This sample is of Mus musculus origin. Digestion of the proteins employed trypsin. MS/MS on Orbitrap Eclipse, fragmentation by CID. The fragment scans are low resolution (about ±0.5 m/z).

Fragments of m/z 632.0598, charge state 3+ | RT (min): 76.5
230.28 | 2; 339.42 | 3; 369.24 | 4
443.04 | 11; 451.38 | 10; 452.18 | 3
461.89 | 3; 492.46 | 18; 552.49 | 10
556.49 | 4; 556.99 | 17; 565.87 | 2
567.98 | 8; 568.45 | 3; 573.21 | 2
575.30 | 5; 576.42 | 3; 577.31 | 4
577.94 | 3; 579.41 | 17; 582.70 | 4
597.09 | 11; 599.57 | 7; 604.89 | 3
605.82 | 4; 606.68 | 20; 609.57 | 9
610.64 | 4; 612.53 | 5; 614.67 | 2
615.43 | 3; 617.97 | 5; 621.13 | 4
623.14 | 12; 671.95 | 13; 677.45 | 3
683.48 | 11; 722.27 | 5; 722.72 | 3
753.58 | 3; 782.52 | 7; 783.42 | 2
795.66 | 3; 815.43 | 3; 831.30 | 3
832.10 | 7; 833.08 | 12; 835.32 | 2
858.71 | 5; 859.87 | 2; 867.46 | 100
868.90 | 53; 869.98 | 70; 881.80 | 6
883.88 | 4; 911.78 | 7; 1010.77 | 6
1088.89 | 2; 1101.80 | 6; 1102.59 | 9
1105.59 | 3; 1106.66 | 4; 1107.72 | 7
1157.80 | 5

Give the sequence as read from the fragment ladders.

Precursor m/z 632.0598, charge 3+, neutral mass 1893.158 Da.

y ions in order from the C-terminus, measured from water plus a proton (19.018):
y1 451.38: +432.36 = K(+304.21)
y2 552.49: +101.11 = T
y3 683.48: +130.99 = M
y4 782.52: +99.04 = V
y6 1010.77: +228.25 = possibly D + L/I, or E + V, or M + P, or N + N
y7 1157.80: +147.03 = F
Whole peptide (MH+) minus the last y ion: 736.36 = K(+304.21) with the terminal +304.21

Combined: [TMTpro]-K[TMTpro]F[228.25 Da]VMTK[TMTpro]. These steps give only the mass of each gap.

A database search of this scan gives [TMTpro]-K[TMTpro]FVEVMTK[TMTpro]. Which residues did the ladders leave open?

VE accounts for the 228.25 gap (calc. 228.111).
Total: 1893.158 Da calculated, 1893.158 Da from the precursor.

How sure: 99%
Peak labels:
- 443.04: b2^2
- 451.38: y1
- 452.18: y1 13C
- 492.46: b3^2
- 552.49: y2
- 556.99: b4^2
- 579.41: y7^2
- 606.68: b5^2
- 671.95: b6^2
- 683.48: y3
- 782.52: y4
- 783.42: y4 13C
- 1010.77: y6
- 1157.80: y7